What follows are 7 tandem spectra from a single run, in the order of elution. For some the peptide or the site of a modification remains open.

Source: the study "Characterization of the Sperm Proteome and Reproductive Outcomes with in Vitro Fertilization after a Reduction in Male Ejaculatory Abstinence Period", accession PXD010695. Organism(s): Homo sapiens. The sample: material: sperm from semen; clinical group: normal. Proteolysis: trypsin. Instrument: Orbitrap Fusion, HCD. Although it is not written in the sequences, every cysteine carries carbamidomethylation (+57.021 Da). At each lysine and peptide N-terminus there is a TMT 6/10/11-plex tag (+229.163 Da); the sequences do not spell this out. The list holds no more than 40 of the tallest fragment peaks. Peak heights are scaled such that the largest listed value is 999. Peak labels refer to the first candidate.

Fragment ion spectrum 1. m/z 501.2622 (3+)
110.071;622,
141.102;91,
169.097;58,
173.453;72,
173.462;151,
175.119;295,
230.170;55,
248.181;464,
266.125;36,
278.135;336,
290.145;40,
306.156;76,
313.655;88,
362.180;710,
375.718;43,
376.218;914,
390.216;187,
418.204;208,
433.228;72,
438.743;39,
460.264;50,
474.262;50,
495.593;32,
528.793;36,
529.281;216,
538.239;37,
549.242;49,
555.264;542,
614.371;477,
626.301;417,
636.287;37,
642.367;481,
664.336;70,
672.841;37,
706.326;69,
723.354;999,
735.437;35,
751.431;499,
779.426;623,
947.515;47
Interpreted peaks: none made
Possible peptides: unknown

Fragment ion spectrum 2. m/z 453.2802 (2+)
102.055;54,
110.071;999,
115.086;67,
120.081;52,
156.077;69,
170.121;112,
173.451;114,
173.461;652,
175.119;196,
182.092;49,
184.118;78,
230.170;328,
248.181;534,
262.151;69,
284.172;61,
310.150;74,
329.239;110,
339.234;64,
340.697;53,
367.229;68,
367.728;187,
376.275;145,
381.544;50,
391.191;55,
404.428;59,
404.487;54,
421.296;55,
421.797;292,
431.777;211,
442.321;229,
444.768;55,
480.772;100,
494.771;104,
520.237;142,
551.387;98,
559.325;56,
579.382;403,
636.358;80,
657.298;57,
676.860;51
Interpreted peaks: none made
Possible peptides: no reliable match

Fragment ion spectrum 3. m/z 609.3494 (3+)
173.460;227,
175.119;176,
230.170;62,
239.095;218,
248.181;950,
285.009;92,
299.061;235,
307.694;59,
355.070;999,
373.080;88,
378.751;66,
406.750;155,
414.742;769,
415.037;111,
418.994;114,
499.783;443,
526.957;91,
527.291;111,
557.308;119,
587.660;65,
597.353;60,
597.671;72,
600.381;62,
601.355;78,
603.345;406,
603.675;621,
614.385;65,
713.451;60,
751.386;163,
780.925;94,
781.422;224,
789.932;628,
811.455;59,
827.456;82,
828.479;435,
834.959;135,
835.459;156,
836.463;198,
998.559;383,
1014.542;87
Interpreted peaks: none made
Possible peptides: none found

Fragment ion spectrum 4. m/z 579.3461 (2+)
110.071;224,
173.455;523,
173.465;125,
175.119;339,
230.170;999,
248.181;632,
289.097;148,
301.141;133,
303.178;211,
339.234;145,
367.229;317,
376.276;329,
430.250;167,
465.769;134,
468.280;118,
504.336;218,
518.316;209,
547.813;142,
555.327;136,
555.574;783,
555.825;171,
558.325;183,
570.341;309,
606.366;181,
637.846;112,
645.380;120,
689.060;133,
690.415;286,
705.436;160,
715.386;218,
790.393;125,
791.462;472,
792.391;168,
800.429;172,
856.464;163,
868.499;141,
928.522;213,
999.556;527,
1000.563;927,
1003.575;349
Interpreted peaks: none made
Possible peptides: no reliable match

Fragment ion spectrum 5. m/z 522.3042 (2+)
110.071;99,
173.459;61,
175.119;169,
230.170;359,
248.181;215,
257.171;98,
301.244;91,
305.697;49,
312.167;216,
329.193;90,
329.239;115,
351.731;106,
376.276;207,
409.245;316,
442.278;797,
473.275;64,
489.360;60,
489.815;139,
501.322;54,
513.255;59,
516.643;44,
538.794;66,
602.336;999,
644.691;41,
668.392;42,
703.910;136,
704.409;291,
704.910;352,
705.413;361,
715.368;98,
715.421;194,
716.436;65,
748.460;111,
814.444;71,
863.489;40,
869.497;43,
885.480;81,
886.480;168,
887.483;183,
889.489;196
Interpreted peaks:
602.336	b4
442.278	y4
230.170	whole tag
312.167	y3-NH3
715.421	b5
175.119	y1
329.239	b1
715.368	y7
301.244	a1
329.193	y3
869.497	b7
Possible peptides:
* VSADLPGR 40%
* something else 60%

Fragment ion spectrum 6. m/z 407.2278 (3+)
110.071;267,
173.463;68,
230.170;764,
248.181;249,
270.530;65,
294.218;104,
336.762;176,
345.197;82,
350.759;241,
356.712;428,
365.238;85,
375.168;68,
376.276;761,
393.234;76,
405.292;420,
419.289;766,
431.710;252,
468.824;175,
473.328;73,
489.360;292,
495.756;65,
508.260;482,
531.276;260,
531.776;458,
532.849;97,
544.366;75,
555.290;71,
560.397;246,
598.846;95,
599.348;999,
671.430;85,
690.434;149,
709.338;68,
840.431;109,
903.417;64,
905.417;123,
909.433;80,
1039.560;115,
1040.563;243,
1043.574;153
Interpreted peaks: none made
Possible peptides: not identified

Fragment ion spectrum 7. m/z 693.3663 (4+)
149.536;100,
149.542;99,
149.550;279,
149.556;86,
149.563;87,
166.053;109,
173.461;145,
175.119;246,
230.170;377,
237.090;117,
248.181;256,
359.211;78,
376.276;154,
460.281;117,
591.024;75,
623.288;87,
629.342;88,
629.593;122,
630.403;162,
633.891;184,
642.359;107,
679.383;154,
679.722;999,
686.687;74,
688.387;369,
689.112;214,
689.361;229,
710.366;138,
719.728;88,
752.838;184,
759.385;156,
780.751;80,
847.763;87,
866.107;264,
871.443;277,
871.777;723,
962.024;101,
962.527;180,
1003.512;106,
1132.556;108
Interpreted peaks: none made
Possible peptides: not identified